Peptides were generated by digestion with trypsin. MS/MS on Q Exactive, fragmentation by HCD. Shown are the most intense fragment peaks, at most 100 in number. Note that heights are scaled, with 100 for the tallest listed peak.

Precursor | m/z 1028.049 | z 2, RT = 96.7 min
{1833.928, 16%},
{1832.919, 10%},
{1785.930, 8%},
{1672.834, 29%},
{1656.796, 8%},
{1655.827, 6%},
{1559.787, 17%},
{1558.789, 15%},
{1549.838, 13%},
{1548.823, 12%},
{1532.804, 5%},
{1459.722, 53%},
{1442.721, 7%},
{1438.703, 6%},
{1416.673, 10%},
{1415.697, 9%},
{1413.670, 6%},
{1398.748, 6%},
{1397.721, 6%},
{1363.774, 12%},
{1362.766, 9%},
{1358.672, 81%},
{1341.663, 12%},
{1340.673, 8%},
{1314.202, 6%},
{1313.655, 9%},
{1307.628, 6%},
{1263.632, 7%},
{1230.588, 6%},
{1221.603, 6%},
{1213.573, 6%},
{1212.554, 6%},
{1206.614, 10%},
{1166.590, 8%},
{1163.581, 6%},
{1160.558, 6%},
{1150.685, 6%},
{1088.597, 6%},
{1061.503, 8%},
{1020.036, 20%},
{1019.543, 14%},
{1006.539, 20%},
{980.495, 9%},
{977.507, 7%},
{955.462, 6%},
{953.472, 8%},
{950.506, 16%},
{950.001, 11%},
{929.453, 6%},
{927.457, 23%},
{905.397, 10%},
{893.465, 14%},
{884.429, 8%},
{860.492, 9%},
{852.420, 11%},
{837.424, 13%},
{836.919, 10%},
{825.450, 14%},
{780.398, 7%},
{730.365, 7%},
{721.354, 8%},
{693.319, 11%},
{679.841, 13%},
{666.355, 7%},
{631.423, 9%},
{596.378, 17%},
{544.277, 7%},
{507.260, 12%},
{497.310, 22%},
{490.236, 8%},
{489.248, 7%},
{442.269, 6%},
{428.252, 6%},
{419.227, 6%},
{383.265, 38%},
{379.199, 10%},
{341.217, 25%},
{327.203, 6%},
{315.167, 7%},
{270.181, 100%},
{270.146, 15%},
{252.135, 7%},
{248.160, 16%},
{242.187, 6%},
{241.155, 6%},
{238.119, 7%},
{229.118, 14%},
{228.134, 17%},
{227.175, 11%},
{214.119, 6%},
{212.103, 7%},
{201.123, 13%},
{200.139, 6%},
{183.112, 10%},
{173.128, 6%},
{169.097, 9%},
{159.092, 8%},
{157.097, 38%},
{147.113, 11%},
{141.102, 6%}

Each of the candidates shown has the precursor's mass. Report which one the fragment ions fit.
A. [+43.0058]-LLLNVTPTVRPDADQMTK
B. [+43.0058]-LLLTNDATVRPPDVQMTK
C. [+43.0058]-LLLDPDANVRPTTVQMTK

Final answer: A, [+43.0058]-LLLNVTPTVRPDADQMTK. b and y ions that find a matching peak: 26 for A, 14 for B and 13 for C.

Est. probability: 90%
Peak labels: 147.113 is y1, 248.160 is y2, 379.199 is y3, 507.260 is y4, 693.319 is y6, 905.397 is y8, 1061.503 is y9, 1160.558 is y10, 1358.672 is y12, 679.841 is y12(2+), 1459.722 is y13, 730.365 is y13(2+), 1558.789 is y14, 1672.834 is y15, 836.919 is y15(2+), 1785.930 is y16, 893.465 is y16(2+), 950.001 is y17(2+), 157.097 is b1, 270.181 is b2, 383.265 is b3, 497.310 is b4, 596.378 is b5, 1150.685 is b10, 1362.766 is b12, 1548.823 is b14, 489.248 is y4-H2O, 490.236 is y4-NH3, 1340.673 is y12-H2O, 1341.663 is y12-NH3, 721.354 is y13-H2O(2+), 1655.827 is y15-NH3, 242.187 is a2, 1019.543 is p-NH3(2+), 173.128 is VT-CO internal, 183.112 is VT-H2O internal, 200.139 is LN-CO internal, 201.123 is VT internal, 214.119 is NV internal, 227.175 is LL internal, 228.134 is LN internal, 315.167 is NVT internal, 327.203 is LNV internal, 341.217 is LLN internal, 428.252 is LNVT internal, 666.355 is PTVRPD internal, 837.424 is y15(2+)+i, 950.506 is y17(2+)+i, 1020.036 is p-NH3(2+)+i, 1363.774 is b12+i, 1549.838 is b14+i, 1559.787 is y14+i